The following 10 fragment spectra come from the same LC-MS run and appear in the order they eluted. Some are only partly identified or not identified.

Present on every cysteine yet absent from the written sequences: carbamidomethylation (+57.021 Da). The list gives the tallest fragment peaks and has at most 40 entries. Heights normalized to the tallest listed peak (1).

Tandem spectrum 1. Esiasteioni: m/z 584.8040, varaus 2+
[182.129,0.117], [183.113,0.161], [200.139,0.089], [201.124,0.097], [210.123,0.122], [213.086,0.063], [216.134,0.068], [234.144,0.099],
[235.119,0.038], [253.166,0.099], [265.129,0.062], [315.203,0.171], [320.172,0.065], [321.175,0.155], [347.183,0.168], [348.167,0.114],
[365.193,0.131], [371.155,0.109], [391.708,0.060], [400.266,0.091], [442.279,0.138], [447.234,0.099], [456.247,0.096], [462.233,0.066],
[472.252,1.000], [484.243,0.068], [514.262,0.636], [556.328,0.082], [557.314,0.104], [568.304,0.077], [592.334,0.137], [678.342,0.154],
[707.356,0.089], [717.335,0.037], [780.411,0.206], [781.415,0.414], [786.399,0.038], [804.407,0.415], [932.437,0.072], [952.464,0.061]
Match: VTADPVHTGNR as its M+2 isotope
Certainty: 60%
Precursor neutral mass: 1167.593 Da (M+2 peak)
Fragment matches: b2-H2O (183.113) | b2 (201.124) | y4 (447.234) | a5 (456.247) | b5 (484.243) | y7 (780.411) | y7 isotope (781.415)

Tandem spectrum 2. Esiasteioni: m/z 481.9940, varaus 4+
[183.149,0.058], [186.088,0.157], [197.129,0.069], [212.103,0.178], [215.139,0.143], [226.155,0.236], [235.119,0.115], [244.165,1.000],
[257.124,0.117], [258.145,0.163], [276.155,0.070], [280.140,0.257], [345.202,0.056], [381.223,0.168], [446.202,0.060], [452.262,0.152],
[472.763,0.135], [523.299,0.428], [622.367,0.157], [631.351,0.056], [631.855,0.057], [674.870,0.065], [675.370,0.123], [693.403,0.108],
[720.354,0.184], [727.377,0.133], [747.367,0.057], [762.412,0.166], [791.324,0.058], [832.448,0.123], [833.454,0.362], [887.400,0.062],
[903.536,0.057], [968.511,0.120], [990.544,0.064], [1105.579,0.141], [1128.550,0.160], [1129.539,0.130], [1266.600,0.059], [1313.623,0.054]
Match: ASAGQCSSDRPLAVAAHPK as its M+2 isotope
Certainty: 98%
PTMs: only the fixed ones
Intensity explained: 53%
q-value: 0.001
Organism: Leishmania mexicana
Precursor neutral mass: 1923.947 Da (M+2 peak)
Fragment matches: b3-H2O (212.103) | y2-H2O (226.155) | y2 (244.165) | int(AGQ) (257.124) | int(AAH) (280.140) | y3 (381.223) | int(SSDR) (446.202) | y4 (452.262) | y5 (523.299) | y6 (622.367) | y12++ (631.351) | y12++ isotope (631.855) | y13++ (674.870) | y13++ isotope (675.370) | y7 (693.403) | y9 (903.536)

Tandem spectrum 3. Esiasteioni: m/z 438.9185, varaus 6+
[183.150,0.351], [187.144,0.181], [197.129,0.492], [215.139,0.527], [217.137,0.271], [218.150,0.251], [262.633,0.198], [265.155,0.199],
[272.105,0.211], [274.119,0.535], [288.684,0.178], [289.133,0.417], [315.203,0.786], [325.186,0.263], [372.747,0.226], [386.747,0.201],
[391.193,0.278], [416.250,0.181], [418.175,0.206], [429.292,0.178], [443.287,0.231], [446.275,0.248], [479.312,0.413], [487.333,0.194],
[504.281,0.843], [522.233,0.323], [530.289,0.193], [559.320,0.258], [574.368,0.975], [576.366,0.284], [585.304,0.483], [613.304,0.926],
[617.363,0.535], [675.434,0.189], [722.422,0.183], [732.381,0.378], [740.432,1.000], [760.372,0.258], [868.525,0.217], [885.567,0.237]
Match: KCESQELPPRKPPVIKPINTPAK as its M+1 isotope
Certainty: 90%
PTMs: only the fixed ones
Intensity explained: 39%
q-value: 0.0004
Organism: Leishmania mexicana
Precursor neutral mass: 2627.467 Da (M+1 peak)
Fragment matches: y2 (218.150) | b2-NH3 (272.105) | b2 (289.133) | y3 (315.203) | int(PIN) (325.186) | y4 (416.250) | b3 (418.175) | int(PPRK) (479.312) | y5 (530.289) | int(PPRKP) (576.366) | b10++ (613.304) | int(PRKPPV) (675.434) | y7-H2O (722.422) | y7 (740.432) | y8 (868.525)

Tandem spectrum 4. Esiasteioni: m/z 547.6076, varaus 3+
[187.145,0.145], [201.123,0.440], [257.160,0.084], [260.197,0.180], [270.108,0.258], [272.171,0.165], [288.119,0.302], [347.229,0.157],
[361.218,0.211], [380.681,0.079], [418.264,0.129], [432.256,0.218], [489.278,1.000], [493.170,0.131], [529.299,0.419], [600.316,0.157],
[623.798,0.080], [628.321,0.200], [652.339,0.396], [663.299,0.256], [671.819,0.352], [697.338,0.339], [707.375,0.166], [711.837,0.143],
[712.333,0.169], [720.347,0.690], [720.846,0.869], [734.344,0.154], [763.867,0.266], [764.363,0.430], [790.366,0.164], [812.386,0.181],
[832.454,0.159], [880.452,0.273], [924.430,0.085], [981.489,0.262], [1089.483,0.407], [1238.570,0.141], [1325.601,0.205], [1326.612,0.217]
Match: ISPPRGGYCYGASVR as its M+1 isotope
Certainty: 99%
PTMs: only the fixed ones
Intensity explained: 61%
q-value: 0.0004
Organism: Leishmania mexicana
Precursor neutral mass: 1639.801 Da (M+1 peak)
Fragment matches: b2 (201.123) | y2-NH3 (257.160) | y3 (361.218) | y4 (432.256) | y5 (489.278) | int(PPRGGY) (628.321) | y6 (652.339) | y12-NH3++ (663.299) | y12++ (671.819) | y13-NH3++ (711.837) | y13-NH3++ isotope (712.333) | y13++ (720.347) | y13++ isotope (720.846) | y14++ (763.867) | y14++ isotope (764.363) | y10 (1089.483) | y12-NH3 (1325.601) | y12-NH3 isotope (1326.612)

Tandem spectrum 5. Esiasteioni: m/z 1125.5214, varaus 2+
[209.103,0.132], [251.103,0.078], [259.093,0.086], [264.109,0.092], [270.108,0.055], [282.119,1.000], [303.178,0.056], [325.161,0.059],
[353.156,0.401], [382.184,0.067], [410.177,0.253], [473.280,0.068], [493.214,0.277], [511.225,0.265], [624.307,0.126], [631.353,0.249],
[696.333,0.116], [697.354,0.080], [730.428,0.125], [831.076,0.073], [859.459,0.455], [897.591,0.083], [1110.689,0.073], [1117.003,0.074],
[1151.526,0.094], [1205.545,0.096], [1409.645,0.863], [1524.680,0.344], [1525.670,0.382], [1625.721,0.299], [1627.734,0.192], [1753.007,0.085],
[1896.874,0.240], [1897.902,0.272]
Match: SGHAGTLTN(deam)GFCADEVSAAVQR as its M+1 isotope
Certainty: 90%
PTMs: deamidation on N9
Intensity explained: 83%
Organism: Leishmania mexicana
Precursor neutral mass: 2249.028 Da (M+1 peak)
Fragment matches: int(HA) (209.103) | b3-H2O (264.109) | b3 (282.119) | y2 (303.178) | a4 (325.161) | b4 (353.156) | a5 (382.184) | b5 (410.177) | y4 (473.280) | b6-H2O (493.214) | b6 (511.225) | b7 (624.307) | y6 (631.353) | y13-H2O++ (696.333) | y7 (730.428) | y8 (859.459) | y11 (1205.545) | y13 (1409.645) | y14 (1524.680) | y14 isotope (1525.670) | y15 (1625.721) | y18 (1896.874)

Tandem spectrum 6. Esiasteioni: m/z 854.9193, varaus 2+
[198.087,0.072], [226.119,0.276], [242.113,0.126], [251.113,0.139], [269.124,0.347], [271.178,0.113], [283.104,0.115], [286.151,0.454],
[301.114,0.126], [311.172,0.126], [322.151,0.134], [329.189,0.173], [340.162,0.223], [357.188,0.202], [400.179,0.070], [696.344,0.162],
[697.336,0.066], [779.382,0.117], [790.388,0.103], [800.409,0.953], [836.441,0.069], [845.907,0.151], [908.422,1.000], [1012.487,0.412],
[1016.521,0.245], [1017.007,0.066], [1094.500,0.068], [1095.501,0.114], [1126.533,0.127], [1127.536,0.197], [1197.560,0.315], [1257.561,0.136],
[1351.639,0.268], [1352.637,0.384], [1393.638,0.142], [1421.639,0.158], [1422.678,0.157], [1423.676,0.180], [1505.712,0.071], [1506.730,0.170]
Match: ERAPQNPDWYYIR as its M+1 isotope
Certainty: 99%
PTMs: none
Intensity explained: 71%
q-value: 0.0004
Precursor neutral mass: 1707.824 Da (M+1 peak)
Fragment matches: int(PQ) (226.119) | b2-NH3 (269.124) | y2-NH3 (271.178) | b2 (286.151) | a3 (329.189) | b3-NH3 (340.162) | b3 (357.188) | b6 (696.344) | y5 (800.409) | parent-NH3++ (845.907) | b8 (908.422) | y7 (1012.487) | b9 (1094.500) | b9 isotope (1095.501) | y8 (1126.533) | y8 isotope (1127.536) | b10 (1257.561) | y10 (1351.639) | y10 isotope (1352.637) | y11 (1422.678) | y11 isotope (1423.676)

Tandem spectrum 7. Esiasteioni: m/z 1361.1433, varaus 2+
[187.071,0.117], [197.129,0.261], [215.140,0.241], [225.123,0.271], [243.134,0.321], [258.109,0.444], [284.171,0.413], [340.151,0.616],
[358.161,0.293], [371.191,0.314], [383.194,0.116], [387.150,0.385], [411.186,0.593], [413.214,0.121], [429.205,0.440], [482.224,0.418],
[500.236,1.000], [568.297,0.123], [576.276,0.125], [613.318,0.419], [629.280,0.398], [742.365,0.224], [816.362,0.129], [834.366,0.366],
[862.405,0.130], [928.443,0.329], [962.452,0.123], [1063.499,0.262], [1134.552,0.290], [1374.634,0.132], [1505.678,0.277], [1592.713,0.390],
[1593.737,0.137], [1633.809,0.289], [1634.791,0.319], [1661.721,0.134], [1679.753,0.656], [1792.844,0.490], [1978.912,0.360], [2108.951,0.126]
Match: EIDAALEWLSSNQEATKEEYEHK as its M+1 isotope
Certainty: 99%
PTMs: none
Intensity explained: 82%
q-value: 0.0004
Precursor neutral mass: 2720.272 Da (M+1 peak)
Fragment matches: int(DA) (187.071) | a2 (215.140) | b2-H2O (225.123) | b2 (243.134) | int(QE) (258.109) | y2 (284.171) | b3-H2O (340.151) | b3 (358.161) | int(IDAA) (371.191) | b4-H2O (411.186) | y3 (413.214) | b4 (429.205) | b5-H2O (482.224) | b5 (500.236) | y4 (576.276) | b6 (613.318) | b7 (742.365) | y6-H2O (816.362) | y6 (834.366) | b8 (928.443) | y7 (962.452) | y8 (1063.499) | y9 (1134.552) | y11-NH3 (1374.634) | y12 (1505.678) | y13 (1592.713) | y14-H2O (1661.721) | y14 (1679.753) | y15 (1792.844) | y16 (1978.912)

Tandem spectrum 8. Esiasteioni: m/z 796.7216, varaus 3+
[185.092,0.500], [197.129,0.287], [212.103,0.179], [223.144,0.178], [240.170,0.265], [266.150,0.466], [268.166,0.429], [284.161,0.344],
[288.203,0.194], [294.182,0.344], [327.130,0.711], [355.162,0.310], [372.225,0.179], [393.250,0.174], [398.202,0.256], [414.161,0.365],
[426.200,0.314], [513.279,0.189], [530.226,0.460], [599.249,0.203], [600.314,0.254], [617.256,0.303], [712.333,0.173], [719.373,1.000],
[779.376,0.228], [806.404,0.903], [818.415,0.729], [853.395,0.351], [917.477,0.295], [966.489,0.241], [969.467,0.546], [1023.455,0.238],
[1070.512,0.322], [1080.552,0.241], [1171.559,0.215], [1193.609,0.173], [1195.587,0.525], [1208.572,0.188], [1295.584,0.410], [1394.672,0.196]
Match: VAPSVMDSLQSTTTYSPNDVFK as its M+1 isotope
Certainty: 90%
PTMs: none
Intensity explained: 54%
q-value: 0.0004
Organism: Leishmania mexicana
Precursor neutral mass: 2387.143 Da (M+1 peak)
Fragment matches: y3++ (197.129) | a3 (240.170) | int(PSV-H2O) (266.150) | b3 (268.166) | int(PSV) (284.161) | y2 (294.182) | int(PND) (327.130) | y3 (393.250) | int(SPND) (414.161) | int(PNDV) (426.200) | int(PSVMD) (530.226) | int(PSVMDS) (617.256) | y6 (719.373) | y7 (806.404) | y8 (969.467) | y9 (1070.512) | y10 (1171.559)

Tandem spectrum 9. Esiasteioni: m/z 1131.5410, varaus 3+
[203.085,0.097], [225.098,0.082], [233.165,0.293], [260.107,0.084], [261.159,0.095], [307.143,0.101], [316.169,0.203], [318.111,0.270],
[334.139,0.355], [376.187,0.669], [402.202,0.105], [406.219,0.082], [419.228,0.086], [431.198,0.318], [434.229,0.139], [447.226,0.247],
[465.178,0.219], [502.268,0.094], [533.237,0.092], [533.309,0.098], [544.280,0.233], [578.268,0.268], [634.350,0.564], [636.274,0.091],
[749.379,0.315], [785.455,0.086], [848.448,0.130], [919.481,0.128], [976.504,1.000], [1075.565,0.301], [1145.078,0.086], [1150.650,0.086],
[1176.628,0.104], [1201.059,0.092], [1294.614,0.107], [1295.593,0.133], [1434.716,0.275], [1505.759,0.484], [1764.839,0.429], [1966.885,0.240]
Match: LFDAMLLSTPAGAHSN(deam)GSDAGSNTVGAVDTVATSR as its M+1 isotope
Certainty: 90%
PTMs: deamidation on N16
Intensity explained: 86%
Organism: Leishmania mexicana
Precursor neutral mass: 3391.601 Da (M+1 peak)
Fragment matches: int(AM) (203.085) | int(HS) (225.098) | a2 (233.165) | b2 (261.159) | int(AML) (316.169) | int(DAM) (318.111) | int(FDA) (334.139) | b3 (376.187) | int(SNTV) (402.202) | a4 (419.228) | int(DAML) (431.198) | y4 (434.229) | b4 (447.226) | int(FDAM) (465.178) | y5 (533.309) | b5 (578.268) | y6 (634.350) | y7 (749.379) | y8 (848.448) | y9 (919.481) | y10 (976.504) | y11 (1075.565) | y12 (1176.628) | y28++ (1294.614) | y15 (1434.716) | y16 (1505.759) | y19 (1764.839) | y21 (1966.885)

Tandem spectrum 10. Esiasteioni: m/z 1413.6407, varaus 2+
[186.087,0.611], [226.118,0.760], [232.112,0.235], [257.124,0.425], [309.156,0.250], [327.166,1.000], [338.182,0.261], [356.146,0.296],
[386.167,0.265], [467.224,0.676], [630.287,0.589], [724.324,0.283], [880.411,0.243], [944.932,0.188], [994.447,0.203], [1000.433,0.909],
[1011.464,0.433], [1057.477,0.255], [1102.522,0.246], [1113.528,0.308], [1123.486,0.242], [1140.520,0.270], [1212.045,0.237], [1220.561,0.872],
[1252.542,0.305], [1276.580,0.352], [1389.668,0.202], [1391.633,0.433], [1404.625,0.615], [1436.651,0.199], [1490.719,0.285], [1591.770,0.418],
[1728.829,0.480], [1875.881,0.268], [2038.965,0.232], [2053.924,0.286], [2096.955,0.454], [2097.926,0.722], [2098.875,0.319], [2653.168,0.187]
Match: NAAEPQTPEEYAAAIEEMRQEYER as its M+1 isotope
Certainty: 90%
PTMs: none
Intensity explained: 56%
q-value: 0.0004
Organism: Leishmania mexicana
Precursor neutral mass: 2825.267 Da (M+1 peak)
Fragment matches: b2 (186.087) | int(PQ) (226.118) | b3 (257.124) | int(PQT-H2O) (309.156) | int(PQT) (327.166) | int(PEE) (356.146) | b4 (386.167) | y3 (467.224) | y5 (724.324) | y7-NH3 (994.447) | y16-NH3++ (1000.433) | y7 (1011.464) | y17++ (1057.477) | y8-NH3 (1123.486) | y8 (1140.520) | y20-NH3++ (1212.045) | y20++ (1220.561) | parent-NH3++ (1404.625) | y11-NH3 (1436.651)

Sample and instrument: Derived from Leishmania mexicana MHOM/GT/2001/U1103. Sample conditions: strain: MHOM/GT/2001/U1103 Cas9 T7; material: flagellar skeletons (axonemes) of promastigotes; genotype: parental (Cas9 T7); extract: detergent- and salt-insoluble flagellar skeleton fraction. The proteins underwent trypsin digestion. Instrument: Q Exactive; fragmentation: HCD.